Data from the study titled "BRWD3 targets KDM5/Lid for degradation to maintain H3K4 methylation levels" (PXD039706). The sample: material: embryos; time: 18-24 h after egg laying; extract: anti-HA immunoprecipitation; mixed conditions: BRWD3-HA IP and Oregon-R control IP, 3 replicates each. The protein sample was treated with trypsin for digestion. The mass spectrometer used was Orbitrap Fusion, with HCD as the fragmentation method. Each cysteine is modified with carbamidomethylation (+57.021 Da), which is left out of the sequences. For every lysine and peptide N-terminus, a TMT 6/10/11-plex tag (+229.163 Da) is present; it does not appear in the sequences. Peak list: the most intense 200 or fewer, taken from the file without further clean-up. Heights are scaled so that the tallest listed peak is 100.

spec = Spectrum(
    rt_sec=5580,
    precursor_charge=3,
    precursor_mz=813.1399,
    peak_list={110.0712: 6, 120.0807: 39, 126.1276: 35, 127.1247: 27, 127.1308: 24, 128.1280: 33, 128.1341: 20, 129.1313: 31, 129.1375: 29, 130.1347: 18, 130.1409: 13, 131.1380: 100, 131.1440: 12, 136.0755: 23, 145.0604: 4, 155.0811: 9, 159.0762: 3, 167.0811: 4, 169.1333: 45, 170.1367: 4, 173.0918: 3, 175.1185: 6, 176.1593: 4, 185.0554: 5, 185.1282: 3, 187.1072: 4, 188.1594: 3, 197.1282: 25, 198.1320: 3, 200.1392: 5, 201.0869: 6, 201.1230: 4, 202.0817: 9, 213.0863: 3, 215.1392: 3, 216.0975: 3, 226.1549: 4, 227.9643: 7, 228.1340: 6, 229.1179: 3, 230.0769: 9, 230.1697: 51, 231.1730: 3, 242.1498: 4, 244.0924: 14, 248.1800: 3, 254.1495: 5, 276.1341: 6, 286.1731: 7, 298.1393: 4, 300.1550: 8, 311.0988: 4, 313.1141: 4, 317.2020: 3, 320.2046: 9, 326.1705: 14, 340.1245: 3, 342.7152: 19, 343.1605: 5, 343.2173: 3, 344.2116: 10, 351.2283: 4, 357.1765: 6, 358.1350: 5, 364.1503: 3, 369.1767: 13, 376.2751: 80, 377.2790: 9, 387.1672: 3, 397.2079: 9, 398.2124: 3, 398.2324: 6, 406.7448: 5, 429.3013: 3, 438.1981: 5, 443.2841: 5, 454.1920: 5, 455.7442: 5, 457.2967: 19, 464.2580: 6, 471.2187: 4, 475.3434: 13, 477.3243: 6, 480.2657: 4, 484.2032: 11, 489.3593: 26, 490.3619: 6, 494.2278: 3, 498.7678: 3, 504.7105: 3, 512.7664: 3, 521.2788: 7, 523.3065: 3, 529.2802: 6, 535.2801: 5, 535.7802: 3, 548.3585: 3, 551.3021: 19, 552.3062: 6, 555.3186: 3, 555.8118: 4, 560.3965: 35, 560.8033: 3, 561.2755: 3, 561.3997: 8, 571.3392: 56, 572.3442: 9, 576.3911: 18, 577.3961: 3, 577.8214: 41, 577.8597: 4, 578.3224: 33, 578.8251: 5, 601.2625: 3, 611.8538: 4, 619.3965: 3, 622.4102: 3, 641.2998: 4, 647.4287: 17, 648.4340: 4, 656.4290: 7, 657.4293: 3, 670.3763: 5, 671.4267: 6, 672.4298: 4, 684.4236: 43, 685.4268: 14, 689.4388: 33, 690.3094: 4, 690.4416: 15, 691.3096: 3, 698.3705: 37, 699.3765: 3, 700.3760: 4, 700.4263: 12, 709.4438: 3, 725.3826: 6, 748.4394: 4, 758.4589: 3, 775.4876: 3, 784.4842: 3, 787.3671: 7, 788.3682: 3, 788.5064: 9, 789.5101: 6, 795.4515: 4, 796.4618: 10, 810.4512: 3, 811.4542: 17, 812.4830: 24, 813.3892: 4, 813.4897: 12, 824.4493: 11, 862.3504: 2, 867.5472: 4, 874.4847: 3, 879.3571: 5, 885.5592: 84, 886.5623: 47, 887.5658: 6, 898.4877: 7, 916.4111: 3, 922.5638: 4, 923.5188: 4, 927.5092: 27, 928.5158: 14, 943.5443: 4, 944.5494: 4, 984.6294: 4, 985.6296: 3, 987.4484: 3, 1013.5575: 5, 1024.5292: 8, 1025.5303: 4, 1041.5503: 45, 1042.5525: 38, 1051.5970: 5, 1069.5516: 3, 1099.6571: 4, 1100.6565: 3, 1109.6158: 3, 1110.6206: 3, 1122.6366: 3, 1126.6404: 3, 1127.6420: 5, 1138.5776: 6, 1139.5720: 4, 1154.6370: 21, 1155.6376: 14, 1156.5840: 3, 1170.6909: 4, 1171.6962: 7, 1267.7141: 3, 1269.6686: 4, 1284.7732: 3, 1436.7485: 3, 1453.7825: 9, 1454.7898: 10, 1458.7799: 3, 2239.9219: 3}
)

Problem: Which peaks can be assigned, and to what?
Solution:
131.1380: reporter ion
885.5592: y6
376.2751: y1
571.3392: b3
230.1697: whole tag
886.5623: y6 isotope
1041.5503: b7
169.1333: int VP-28
684.4236: b4
1042.5525: b7 isotope
560.3965: y3
126.1276: reporter ion
689.4388: y4
128.1280: reporter ion
129.1313: reporter ion
129.1375: reporter ion
127.1247: reporter ion
927.5092: b6
489.3593: y2
197.1282: int VP
127.1308: reporter ion
1154.6370: b8
128.1341: reporter ion
457.2967: b2
130.1347: reporter ion
690.4416: y4 isotope
244.0924: int QD
326.1705: int PVE
685.4268: b4 isotope
928.5158: b6 isotope
1155.6376: b8 isotope
130.1409: reporter ion
131.1440: reporter ion
1454.7898: b11 isotope
344.2116: b1
202.0817: int DN-28
572.3442: b3 isotope
397.2079: int PVEA
788.5064: y5
230.0769: int DN
377.2790: y1 isotope
1453.7825: b11
561.3997: y3 isotope
300.1550: int LAD
1024.5292: b7-17
656.4290: a4
357.1765: int LQD
490.3619: y2 isotope
201.0869: int EA
789.5101: y5 isotope
228.1340: int LN
671.4267: y4-18
887.5658: y6 2nd isotope
443.2841: y6^2+
343.1605: int DNL
358.1350: int QDN
200.1392: int LN-28
1013.5575: a7
170.1367: int VP-28 isotope
1170.6909: y9
1025.5303: b7-17 isotope
867.5472: y6-18
1099.6571: y8
672.4298: y4-18 isotope
471.2187: int NLQD
984.6294: y7
201.1230: int VE-28
242.1498: int LQ
795.4515: b5-17
429.3013: a2
185.1282: int LA
1126.6404: a8
216.0975: int QD-28
229.1179: int VE
1100.6565: y8 isotope
198.1320: int VP isotope
1436.7485: b11-17
231.1730: whole tag isotope
985.6296: y7 isotope
657.4293: a4 isotope
1267.7141: b9
398.2124: int PVEA isotope
173.0918: int EA-28

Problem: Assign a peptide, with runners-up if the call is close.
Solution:
- NLNLQDNLLADVPVEALK, 99%

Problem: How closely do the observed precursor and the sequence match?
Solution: Theoretical m/z 813.1404; mass error -0.6 ppm.

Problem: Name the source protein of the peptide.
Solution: Hattifattener, isoform I (haf, A0A4D6K327), residues 133 to 150; the same sequence is also encoded elsewhere (other genes: 2).